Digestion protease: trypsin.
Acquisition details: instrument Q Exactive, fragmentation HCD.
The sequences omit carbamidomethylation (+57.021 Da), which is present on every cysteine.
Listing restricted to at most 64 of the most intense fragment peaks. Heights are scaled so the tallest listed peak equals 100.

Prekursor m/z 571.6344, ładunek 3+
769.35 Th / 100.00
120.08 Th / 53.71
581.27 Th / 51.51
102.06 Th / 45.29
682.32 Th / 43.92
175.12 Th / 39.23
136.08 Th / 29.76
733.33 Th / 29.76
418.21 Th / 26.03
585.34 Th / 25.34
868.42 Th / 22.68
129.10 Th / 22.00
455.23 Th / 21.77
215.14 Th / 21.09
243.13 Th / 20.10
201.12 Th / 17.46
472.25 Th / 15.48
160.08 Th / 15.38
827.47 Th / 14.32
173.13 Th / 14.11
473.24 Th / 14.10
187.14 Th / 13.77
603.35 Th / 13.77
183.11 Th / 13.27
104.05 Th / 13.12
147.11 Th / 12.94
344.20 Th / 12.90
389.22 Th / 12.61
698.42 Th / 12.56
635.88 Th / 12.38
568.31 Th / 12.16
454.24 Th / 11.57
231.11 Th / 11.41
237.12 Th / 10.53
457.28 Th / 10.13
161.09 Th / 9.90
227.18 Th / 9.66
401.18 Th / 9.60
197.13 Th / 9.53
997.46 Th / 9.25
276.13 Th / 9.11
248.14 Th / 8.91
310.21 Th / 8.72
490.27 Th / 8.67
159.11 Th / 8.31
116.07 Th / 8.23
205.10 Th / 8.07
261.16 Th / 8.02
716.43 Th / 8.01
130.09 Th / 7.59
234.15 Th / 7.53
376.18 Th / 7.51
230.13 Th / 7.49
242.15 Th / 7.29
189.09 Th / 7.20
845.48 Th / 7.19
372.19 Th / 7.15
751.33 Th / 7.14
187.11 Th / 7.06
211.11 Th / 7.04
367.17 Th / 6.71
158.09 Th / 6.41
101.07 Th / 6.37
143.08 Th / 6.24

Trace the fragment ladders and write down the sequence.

For precursor m/z 571.6344 and charge 3+: neutral mass 1711.881 Da.

y series | from C-terminus | start H2O + H+ (19.018):
y1 175.12: +156.10 = R
y3 418.21: +243.09 = tentatively D + Q, or E + N, or G + W, order unknown
y4 581.27: +163.06 = Y
y5 682.32: +101.05 = T
y6 769.35: +87.03 = S
y7 868.42: +99.07 = V
y8 997.46: +129.04 = E
End of the y ladder to MH+: 715.43 = an unresolved gap

The b series goes from the N-terminus, and its starting value is a proton (1.007):
b2 276.13: +275.12 = tentatively F + Q, or K + M(+15.99), order unknown
b3 389.22: +113.09 = L/I
b4 490.27: +101.05 = T
b5 603.35: +113.08 = L/I
b6 716.43: +113.08 = L/I
b7 845.48: +129.05 = E

Sequence with mass gaps: [275.12 Da]LTLLEVSTY[243.09 Da]R. L = Leu or Ile.

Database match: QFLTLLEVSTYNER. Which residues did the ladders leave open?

275.12 = QF (calculated 275.127)
243.09 = NE (calculated 243.086)
Total: 1711.878 Da calculated, 1711.881 Da from the precursor.

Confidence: 0.99
Ions assigned:
101.07 a1
102.06 imm(E)
120.08 imm(F)
136.08 imm(Y)
158.09 y1-NH3
159.11 internal-VS-CO
161.09 internal-ST-CO
175.12 y1
187.11 internal-VS
187.14 internal-LT-CO
189.09 internal-ST
197.13 internal-LT-H2O
215.14 internal-LT
227.18 internal-LL
243.13 internal-LE
248.14 a2
261.16 internal-FL
276.13 b2
372.19 b3-NH3
376.18 y6-H2O 2+
389.22 b3
401.18 y3-NH3
418.21 y3
472.25 b4-H2O
473.24 b4-NH3
490.27 b4
581.27 y4
585.34 b5-H2O
603.35 b5
682.32 y5
698.42 b6-H2O
716.43 b6
751.33 y6-H2O
769.35 y6
827.47 b7-H2O
845.48 b7
868.42 y7
997.46 y8